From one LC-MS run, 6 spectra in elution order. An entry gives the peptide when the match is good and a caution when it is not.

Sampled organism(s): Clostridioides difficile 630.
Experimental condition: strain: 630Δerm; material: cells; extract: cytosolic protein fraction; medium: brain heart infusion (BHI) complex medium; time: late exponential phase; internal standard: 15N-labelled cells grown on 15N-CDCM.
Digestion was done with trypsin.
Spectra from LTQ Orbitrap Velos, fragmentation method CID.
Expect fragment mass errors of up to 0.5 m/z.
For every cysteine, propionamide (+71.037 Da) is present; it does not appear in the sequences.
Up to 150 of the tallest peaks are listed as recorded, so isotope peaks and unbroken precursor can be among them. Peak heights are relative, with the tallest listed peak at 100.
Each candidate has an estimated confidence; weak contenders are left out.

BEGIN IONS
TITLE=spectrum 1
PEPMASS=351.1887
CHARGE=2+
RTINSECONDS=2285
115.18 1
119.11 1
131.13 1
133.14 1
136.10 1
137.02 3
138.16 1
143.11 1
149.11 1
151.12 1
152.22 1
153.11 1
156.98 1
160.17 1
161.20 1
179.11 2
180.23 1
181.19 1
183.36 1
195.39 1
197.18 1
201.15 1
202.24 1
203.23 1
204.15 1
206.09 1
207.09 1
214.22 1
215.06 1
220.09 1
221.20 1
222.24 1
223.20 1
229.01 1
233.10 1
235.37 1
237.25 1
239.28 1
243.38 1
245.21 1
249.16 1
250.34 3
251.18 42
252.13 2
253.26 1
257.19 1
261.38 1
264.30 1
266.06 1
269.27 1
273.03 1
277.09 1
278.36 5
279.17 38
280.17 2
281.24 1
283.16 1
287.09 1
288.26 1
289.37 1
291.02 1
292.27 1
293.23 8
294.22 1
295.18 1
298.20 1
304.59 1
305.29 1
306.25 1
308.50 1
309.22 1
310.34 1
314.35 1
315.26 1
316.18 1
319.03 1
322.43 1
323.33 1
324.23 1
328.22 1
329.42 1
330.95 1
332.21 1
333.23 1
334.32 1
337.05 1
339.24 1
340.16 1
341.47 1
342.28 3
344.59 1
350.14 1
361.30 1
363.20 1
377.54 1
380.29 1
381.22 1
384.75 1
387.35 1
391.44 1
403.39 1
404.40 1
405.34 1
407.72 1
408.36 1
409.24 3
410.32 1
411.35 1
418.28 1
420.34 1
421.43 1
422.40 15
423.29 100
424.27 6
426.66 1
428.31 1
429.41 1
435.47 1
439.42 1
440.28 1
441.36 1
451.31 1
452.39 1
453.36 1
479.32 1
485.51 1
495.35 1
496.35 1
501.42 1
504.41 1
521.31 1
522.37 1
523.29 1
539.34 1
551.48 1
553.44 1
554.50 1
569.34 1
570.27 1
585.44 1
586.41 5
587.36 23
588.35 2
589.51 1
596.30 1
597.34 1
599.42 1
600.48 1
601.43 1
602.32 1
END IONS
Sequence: unassigned

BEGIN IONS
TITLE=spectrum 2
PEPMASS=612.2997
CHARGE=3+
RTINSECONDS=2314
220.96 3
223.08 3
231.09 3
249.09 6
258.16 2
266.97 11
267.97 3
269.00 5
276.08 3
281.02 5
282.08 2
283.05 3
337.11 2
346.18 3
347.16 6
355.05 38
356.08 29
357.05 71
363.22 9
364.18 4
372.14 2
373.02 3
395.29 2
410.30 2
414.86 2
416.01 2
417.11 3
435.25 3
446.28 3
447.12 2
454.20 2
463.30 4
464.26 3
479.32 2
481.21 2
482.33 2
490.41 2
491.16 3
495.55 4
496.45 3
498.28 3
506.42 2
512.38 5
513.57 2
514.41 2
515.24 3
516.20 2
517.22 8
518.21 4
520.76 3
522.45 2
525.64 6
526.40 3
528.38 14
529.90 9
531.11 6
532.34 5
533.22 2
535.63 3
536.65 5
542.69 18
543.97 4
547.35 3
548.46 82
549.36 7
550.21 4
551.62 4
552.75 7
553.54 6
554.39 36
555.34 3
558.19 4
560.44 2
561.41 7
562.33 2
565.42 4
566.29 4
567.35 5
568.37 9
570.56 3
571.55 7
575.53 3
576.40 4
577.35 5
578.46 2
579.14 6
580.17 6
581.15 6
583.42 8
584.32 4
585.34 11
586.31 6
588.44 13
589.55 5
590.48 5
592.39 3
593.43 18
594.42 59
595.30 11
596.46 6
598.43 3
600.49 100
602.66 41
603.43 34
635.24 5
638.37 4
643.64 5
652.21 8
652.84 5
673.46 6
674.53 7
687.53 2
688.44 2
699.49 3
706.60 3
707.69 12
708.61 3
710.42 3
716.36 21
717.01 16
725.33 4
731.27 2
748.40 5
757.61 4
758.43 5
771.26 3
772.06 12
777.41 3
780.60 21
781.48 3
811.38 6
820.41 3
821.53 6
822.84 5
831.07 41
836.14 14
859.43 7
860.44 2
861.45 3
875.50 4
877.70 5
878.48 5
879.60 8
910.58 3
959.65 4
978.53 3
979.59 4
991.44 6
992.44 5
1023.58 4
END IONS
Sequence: SSTQQQANNKLTEEEK
Probability correct: 70%
Matched peaks: 748.40 -> y6, 588.44 -> y10++, 831.07 -> y14++, 554.39 -> y14+++, 600.49 -> b11++, 836.14 -> b15-H2O++, 780.60 -> y13++ or b14++

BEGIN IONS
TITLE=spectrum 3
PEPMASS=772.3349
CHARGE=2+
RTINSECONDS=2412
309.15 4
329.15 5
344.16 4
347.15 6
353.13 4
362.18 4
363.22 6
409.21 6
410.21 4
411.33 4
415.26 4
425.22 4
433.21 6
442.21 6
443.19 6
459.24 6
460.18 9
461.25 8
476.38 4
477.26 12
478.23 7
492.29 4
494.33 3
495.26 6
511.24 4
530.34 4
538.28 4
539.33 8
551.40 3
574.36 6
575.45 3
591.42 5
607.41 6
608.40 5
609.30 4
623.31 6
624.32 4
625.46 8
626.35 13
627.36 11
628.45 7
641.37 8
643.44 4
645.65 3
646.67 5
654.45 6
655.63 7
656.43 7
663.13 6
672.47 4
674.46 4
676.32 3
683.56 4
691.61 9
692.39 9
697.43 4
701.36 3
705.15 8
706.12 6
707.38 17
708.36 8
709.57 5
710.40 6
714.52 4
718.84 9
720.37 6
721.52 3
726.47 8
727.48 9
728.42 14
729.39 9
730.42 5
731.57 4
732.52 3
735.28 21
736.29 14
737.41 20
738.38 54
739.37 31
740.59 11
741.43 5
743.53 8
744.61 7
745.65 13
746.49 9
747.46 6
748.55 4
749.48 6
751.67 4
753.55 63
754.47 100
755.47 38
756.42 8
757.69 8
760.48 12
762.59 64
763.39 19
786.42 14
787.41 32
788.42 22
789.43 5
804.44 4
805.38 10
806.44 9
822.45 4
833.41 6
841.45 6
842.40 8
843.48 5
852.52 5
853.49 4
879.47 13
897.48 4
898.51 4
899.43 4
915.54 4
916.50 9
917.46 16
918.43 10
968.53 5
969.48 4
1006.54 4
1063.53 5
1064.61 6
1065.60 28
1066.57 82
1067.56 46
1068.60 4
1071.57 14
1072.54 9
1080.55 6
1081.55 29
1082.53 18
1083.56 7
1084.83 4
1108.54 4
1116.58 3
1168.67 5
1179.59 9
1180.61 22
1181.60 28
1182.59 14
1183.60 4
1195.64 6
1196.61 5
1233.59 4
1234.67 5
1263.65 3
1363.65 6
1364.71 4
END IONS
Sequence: no reliable match

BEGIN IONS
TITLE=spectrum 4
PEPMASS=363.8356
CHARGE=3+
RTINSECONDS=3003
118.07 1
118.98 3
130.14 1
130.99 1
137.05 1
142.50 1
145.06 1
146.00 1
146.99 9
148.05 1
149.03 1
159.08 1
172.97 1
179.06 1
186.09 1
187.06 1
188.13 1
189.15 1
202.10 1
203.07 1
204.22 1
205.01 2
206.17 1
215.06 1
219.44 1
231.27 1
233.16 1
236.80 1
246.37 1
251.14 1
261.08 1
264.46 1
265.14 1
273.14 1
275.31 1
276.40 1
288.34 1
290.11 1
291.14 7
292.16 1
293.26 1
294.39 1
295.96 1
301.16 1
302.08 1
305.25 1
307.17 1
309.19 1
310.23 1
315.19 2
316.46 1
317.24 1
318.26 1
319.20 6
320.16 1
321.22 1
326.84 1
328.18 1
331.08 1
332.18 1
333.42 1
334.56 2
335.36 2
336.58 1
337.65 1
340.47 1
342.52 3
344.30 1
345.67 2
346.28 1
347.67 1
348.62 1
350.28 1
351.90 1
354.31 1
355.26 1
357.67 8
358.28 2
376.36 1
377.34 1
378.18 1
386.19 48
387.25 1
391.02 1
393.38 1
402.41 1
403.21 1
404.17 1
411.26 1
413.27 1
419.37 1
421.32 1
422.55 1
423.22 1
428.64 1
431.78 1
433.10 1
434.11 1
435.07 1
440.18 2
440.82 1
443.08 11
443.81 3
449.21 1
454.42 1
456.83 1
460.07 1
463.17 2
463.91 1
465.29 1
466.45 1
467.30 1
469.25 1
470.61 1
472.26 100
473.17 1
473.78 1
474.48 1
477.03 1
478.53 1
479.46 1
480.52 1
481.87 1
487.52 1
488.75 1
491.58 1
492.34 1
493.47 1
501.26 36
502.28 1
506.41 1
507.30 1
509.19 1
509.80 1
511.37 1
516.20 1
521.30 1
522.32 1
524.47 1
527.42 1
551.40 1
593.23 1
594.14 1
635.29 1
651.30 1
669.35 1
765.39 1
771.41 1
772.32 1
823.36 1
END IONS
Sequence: no reliable match

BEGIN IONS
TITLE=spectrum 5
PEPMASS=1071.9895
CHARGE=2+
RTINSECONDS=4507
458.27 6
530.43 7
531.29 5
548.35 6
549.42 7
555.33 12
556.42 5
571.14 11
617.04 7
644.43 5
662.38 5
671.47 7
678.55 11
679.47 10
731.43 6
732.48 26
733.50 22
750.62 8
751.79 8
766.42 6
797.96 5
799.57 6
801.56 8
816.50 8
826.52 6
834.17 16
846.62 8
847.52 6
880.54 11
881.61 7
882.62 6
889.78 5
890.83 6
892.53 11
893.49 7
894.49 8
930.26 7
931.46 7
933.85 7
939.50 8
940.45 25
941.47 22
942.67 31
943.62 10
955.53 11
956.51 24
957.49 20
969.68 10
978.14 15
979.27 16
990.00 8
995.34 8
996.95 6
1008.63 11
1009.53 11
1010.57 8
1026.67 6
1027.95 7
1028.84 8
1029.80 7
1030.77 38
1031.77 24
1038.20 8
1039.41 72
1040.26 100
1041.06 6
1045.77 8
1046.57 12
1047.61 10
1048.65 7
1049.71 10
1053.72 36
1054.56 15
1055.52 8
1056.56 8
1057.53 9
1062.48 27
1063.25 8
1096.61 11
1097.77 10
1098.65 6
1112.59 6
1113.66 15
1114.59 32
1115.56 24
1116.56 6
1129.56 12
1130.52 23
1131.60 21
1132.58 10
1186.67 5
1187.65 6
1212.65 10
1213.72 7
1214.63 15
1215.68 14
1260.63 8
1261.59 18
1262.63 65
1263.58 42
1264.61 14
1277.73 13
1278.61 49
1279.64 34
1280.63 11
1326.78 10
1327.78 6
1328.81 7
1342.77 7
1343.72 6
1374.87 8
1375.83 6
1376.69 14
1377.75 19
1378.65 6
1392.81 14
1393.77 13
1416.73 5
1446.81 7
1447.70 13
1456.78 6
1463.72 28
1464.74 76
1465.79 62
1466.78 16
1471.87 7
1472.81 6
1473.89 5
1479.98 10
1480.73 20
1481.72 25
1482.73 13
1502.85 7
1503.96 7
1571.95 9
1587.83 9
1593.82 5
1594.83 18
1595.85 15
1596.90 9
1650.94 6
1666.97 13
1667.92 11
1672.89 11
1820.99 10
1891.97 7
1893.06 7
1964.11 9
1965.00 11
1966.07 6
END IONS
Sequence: unidentified

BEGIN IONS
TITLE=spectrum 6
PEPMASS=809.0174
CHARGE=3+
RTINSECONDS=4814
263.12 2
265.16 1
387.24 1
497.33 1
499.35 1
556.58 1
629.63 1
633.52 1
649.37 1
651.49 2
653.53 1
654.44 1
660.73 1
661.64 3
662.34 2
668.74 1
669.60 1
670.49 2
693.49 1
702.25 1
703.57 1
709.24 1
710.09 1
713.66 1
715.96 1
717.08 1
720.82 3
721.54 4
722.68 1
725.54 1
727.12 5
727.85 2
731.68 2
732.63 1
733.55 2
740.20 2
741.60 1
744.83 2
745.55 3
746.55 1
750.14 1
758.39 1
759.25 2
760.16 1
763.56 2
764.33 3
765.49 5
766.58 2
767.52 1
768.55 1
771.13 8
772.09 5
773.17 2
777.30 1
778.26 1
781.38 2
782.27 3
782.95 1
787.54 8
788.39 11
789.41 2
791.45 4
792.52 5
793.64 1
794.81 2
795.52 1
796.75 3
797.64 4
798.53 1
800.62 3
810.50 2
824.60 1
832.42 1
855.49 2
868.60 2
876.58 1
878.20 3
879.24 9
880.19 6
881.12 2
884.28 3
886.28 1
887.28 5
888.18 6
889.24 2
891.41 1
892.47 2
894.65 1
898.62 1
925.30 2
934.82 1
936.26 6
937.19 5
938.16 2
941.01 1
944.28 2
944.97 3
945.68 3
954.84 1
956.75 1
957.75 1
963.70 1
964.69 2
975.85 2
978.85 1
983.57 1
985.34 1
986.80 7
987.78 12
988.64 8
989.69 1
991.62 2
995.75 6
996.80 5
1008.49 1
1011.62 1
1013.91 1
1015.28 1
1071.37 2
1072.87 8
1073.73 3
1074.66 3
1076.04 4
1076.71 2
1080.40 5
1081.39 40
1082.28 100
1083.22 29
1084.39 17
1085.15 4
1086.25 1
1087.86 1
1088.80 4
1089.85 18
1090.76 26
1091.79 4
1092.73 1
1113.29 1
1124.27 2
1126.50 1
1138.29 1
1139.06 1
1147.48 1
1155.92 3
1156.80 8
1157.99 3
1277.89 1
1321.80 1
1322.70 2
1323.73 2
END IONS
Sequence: no reliable match